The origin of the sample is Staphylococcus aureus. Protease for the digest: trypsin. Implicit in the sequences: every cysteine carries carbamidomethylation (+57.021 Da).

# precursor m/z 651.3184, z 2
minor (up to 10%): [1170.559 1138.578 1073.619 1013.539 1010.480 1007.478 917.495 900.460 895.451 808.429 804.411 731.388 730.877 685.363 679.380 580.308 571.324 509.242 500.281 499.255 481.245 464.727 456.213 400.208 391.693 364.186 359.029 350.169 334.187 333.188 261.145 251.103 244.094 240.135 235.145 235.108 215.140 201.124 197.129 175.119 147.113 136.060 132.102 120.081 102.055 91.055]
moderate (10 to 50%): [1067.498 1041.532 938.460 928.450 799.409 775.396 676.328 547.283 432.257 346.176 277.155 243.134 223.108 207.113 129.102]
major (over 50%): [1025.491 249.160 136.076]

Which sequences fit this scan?
YLSYVEDVGTR
How sure: good, 90%

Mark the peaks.
mz,ion
175.12,y(1)
333.19,y(3)
432.26,y(4)
547.28,y(5)
676.33,y(6)
775.40,y(7)
938.46,y(8)
1025.49,y(9)
1138.58,y(10)
277.16,b(2)
364.19,b(3)
1007.48,y(9)-H2O
346.18,b(3)-H2O
509.24,b(4)-H2O
249.16,a(2)
201.12,int(LS)
223.11,int(SY-CO)
251.10,int(SY)
350.17,int(SYV)
102.06,immonium E
136.08,immonium Y
Further peaks fit a co-eluting peptide: RITEANNEIEL, charge 2, m/z 651.34; its peaks: y(1) 132.10, y(2) 261.15, b(4) 500.28, b(5) 571.32, b(6) 685.36, b(7) 799.41, b(8) 928.45, b(9) 1041.53